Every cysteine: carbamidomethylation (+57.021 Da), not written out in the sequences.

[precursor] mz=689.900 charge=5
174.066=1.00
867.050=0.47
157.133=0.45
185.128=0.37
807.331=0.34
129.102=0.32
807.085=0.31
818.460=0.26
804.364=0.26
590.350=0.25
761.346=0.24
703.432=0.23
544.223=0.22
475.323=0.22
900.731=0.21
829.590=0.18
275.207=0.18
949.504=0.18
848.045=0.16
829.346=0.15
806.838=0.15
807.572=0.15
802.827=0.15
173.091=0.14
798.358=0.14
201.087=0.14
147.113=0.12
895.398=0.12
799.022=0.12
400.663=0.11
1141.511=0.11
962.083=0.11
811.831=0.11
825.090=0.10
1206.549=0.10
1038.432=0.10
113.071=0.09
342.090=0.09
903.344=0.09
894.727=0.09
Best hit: LAEDDWTGM[+15.9949]ESEEENKKDDEEMDIDTVKK
Confidence: fairly high, 90%
Formula: C141H221N35O61S2
Calculated monoisotopic mass: 3444.4709 Da
Share of listed intensity explained: 41%
From protein: Snurportin-1 (SNUPN, O95149)
Position in protein: 65-93
Order taken from the database: L1-A2, E3-D5, W6-M9, S11-E21, T26-V27
Peak annotations:
129.102 y1-H2O
147.113 y1
157.133 a2
185.128 b2
275.207 y2
475.323 y4
544.223 b5
590.350 y5
703.432 y6
761.346 y19³⁺
804.364 y20³⁺
818.460 y7
949.504 y8
1141.511 y19²⁺

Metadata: The sample was prepared from Homo sapiens. Digest: trypsin. Ion dissociation was performed by HCD.